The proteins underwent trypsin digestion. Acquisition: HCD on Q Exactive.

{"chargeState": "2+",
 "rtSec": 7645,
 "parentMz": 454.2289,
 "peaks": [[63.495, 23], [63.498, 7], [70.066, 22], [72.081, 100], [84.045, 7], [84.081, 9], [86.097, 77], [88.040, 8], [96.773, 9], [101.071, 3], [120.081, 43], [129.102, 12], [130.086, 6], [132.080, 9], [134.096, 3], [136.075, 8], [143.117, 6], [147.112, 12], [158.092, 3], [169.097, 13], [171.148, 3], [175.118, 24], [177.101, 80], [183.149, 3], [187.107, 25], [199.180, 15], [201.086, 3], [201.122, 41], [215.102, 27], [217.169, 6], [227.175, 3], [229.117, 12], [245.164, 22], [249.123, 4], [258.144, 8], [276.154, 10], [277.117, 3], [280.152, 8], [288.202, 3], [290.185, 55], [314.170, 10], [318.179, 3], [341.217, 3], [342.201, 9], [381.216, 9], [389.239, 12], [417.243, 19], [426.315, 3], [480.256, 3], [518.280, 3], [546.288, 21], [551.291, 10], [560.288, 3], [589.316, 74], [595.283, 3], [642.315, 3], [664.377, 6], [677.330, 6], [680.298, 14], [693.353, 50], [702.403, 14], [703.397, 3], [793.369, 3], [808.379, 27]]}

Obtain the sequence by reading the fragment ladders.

At charge 2+, a precursor m/z of 454.2289 gives a neutral mass of 906.443 Da.

y ions in order from the C-terminus, measured from water plus a proton (19.018):
y1 175.118: +156.100 = R
y3 417.243: +242.125 = possibly E + L/I, or K + N (order not shown)
y4 546.288: +129.045 = E
y5 693.353: +147.065 = F
y6 808.379: +115.026 = D
From the end of the y ladder to the whole peptide (MH+): 99.07 = V

That gives VDFE[gap 242.125]R; these steps do not settle the rest.

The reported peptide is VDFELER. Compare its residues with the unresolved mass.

Gap 242.125 -> LE (242.127)
Peptide mass: 906.445 Da (calculated).

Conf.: 0.99
Annotation: 175.118 (y1); 417.243 (y3); 546.288 (y4); 693.353 (y5); 808.379 (y6); 215.102 (b2); 158.092 (y1-NH3); 187.107 (a2); 72.081 (Imm-V); 84.045 (Imm-E-H2O); 86.097 (Imm-L/I); 88.040 (Imm-D); 120.081 (Imm-F)